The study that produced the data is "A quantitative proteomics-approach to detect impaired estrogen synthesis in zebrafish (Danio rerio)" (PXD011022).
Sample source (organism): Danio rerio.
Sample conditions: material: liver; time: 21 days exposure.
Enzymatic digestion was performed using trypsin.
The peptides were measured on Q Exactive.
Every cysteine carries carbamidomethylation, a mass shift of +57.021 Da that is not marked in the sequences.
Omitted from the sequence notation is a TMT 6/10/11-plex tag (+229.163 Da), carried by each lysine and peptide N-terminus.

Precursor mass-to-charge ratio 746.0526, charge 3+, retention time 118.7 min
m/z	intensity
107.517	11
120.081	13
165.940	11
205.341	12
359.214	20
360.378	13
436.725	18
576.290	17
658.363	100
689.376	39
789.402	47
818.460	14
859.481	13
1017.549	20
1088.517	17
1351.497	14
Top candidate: EIADMTESLGTAVISQWR, probability 0.90
Mods: only the fixed ones | Chemical formula: C94[13C]4H159N24[15N]O32S | Error: -2.2 ppm | Protein match: Alanine--tRNA ligase (aars1, Q1LVL3) | Organism: Danio rerio | Measured neutral mass: 2235.136 Da
Fragment matches:
- 359.214: b1
- 576.290: y4
- 658.363: b4
- 689.376: y5
- 789.402: b5
- 859.481: y7
- 1017.549: y9
- 1088.517: b8-H2O